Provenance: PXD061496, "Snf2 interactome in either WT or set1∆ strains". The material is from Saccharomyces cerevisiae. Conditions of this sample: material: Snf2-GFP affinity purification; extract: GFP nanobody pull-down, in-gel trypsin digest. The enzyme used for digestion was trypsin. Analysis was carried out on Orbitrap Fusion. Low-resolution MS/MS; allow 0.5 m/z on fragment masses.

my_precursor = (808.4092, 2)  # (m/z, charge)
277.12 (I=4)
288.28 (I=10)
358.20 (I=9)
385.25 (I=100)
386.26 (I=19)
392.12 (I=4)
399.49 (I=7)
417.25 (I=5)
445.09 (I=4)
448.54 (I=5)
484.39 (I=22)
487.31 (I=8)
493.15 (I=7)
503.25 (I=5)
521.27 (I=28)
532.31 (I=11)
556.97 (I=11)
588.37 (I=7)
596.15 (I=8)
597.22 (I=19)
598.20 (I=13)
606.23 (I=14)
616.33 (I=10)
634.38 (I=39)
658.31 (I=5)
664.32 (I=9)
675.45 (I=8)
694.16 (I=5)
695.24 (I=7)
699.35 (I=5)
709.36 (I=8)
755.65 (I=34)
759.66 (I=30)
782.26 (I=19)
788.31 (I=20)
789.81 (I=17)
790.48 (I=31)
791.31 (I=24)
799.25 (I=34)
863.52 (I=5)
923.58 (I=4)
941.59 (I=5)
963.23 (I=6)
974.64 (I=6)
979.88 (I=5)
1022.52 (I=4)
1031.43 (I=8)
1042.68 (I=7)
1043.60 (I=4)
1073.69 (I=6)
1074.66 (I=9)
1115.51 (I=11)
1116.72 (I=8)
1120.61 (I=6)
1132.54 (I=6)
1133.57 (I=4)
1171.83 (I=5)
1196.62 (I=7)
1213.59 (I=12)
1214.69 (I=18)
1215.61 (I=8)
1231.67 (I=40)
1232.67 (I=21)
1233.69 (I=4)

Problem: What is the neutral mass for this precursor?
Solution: It is 1614.804 Da, since (m/z − 1.00728) × 2 gives that value.

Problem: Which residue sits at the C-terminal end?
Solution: Arginine (R).

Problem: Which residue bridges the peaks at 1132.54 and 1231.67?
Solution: The gap equals 99.13 and corresponds to valine (V), which has a residue mass of 99.07.

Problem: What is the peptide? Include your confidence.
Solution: QAMNETSEQLVPIR
Certainty: 99%
Other candidates: nothing close

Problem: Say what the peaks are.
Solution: 288.28 (y2+), 385.25 (y3+), 386.26 (y3+ isotope), 417.25 (a4+), 445.09 (b4+), 484.39 (y4+), 597.22 (y5+), 634.38 (y11-H2O++), 658.31 (b6-NH3+), 675.45 (b6+), 799.25 (prec-H2O++), 923.58 (y8-H2O+), 941.59 (y8+), 1042.68 (y9+), 1043.60 (y9+ isotope), 1115.51 (b10-NH3+), 1132.54 (b10+), 1133.57 (b10+ isotope), 1171.83 (y10+), 1213.59 (b11-H2O+), 1214.69 (b11-NH3+), 1215.61 (b11-NH3+ isotope), 1231.67 (b11+), 1232.67 (b11+ isotope)

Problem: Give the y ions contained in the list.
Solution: y2, y3, y4, y5, y8, y9 and y10.

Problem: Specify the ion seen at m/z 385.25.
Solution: The ion observed at m/z 385.25 is y3+. It represents the last 3 residues (PIR), charge 1+.